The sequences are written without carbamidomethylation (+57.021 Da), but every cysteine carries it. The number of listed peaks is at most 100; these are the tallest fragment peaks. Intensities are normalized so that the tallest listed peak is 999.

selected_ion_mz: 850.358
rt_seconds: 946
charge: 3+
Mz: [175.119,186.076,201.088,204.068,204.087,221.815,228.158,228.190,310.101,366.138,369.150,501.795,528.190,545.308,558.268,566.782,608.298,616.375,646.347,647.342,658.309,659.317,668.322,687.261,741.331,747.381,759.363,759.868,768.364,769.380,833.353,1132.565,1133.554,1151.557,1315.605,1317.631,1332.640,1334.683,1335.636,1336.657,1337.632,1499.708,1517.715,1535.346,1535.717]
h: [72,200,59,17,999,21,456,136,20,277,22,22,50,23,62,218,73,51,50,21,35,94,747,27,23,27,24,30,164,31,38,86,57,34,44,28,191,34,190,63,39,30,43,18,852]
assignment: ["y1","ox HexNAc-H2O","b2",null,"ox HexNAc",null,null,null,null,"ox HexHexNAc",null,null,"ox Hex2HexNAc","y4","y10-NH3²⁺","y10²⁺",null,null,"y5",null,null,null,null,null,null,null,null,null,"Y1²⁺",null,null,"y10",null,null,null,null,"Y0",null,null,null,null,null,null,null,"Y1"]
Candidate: AEPSSN[Glycan:HexNAc2Hex5]TTEQIR - probable, 90%
Mods: an N-glycan of composition HexNAc2Hex5 on N6 | Chemical formula: C99H165N19O58 | Calculated mass: 2548.0546 Da | Matched intensity: 57% | Bond coverage: 4 of 11 | Neutral mass: 2548.052 Da

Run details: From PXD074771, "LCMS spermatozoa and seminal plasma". The sample comes from Equus caballus. Ejaculates separated into seminal plasma and sperm pellet; proteins digested and analysed by Vanquish nanoLC with Orbitrap Exploris 240 in DDA mode; Sequest HT search against horse UniProt proteome, 1% FDR. Sample details: material: spermatozoa (semen pellet). Protease: trypsin. The spectra were recorded with HCD fragmentation.